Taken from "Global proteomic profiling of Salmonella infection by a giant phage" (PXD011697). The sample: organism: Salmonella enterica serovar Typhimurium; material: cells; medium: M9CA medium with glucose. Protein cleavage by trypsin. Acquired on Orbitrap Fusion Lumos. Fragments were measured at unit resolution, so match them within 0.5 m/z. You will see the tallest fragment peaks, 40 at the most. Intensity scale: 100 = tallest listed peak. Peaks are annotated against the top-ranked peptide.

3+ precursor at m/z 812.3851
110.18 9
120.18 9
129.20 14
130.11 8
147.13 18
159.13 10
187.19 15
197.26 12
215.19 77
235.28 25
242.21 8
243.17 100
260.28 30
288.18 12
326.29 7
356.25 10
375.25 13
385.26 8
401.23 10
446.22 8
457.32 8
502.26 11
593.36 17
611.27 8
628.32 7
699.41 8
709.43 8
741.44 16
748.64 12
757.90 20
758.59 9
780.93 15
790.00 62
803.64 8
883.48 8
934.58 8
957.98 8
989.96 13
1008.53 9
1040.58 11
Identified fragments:
- y1, 147.13
- y2, 260.28
- y3, 375.25
- y4, 446.22
- y5, 593.36
- y12++, 741.44
- y13++, 790.00
- y17++, 989.96
- y18++, 1040.58
- b2, 243.17
- b3, 356.25
- b4, 457.32
- y1-H2O, 129.20
- y2-H2O, 242.21
- y13-H2O++, 780.93
- a2, 215.19
- H immonium, 110.18
- F immonium, 120.18
Peptide: LEITGEVDPHTGW[Dioxidation]IM[Oxidation]DFADLK
Confidence in the match: 80%
Runners-up: none